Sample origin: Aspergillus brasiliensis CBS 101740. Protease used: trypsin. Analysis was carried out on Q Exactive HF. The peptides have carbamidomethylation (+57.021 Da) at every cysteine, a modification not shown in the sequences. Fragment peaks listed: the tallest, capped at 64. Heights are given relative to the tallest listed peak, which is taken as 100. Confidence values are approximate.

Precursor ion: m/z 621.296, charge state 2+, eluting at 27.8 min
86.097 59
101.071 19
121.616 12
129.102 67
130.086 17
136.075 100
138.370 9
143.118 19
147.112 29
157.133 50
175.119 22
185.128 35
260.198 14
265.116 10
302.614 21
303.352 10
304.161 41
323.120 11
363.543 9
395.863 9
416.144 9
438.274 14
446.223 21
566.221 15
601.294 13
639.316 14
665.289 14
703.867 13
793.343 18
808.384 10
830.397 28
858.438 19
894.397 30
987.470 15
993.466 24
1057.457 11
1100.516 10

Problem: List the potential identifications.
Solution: ALYTQVM[Oxidation]DER
Match confidence: 99%

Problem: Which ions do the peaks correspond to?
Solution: 86.097 (immonium L/I), 101.071 (immonium Q), 136.075 (immonium Y), 157.133 (a2), 175.119 (y1), 185.128 (b2), 265.116 (int YT), 304.161 (y2), 566.221 (y4), 601.294 (y5-CH4SO), 665.289 (y5), 793.343 (y6), 830.397 (y7-CH4SO), 894.397 (y7), 993.466 (y8-CH4SO), 1057.457 (y8)

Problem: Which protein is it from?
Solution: Catalase core domain-containing protein (ASPBRDRAFT_208500, A0A1L9UDN4), residues 464 to 473.

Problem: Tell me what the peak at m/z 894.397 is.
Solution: That peak, m/z 894.397, is y7: the last 7 residues (TQVMDER), charge 1+.

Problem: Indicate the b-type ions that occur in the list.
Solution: b2.

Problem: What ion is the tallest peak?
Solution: Ion: immonium Y. m/z: 136.075. Corresponds to the immonium ion of tyrosine.